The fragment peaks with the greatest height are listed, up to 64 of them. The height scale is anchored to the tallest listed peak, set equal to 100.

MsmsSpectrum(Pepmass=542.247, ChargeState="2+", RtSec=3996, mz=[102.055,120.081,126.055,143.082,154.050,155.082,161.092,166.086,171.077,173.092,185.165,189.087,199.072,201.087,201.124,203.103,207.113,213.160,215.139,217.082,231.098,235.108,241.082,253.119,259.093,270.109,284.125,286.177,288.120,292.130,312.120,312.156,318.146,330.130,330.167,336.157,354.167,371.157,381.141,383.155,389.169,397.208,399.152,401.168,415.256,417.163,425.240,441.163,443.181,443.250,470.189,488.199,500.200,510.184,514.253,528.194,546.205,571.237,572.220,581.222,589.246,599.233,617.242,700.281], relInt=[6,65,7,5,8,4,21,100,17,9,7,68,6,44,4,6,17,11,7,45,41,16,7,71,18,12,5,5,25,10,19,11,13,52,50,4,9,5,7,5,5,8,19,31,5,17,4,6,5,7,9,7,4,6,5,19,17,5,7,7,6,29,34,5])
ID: SEAEEAITSF
Confidence in the match: confident, 99%
Not ruled out: nothing close
PTMs: none; Bonds covered: 8 of 9; Protein: ELAV-like protein 1 (ELAVL1, Q15717); Location: 158-167; Species: Homo sapiens; Observed mass: 1082.479 Da; Residues whose order the peaks leave open: S1-E2
Assigned peaks: 166.086 [y1+] | 253.119 [y2+] | 354.167 [y3+] | 217.082 [b2+] | 288.120 [b3+] | 417.163 [b4+] | 546.205 [b5+] | 617.242 [b6+] | 235.108 [y2-H2O+] | 336.157 [y3-H2O+] | 199.072 [b2-H2O+] | 270.109 [b3-H2O+] | 399.152 [b4-H2O+] | 528.194 [b5-H2O+] | 599.233 [b6-H2O+] | 189.087 [a2+] | 389.169 [a4+] | 589.246 [a6+] | 173.092 [EA-CO internal] | 201.087 [EA internal] | 215.139 [IT internal] | 231.098 [EE-CO internal] | 241.082 [EE-H2O internal] | 259.093 [EE internal] | 286.177 [AIT internal] | 312.120 [EAE-H2O internal] | 330.130 [EAE internal] | 401.168 [AEEA internal] | 102.055 [imm(E)] | 120.081 [imm(F)]

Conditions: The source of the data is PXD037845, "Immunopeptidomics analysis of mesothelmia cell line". This sample is of Homo sapiens origin. Undigested sample; no protease applied. The peptides were measured on Orbitrap Fusion.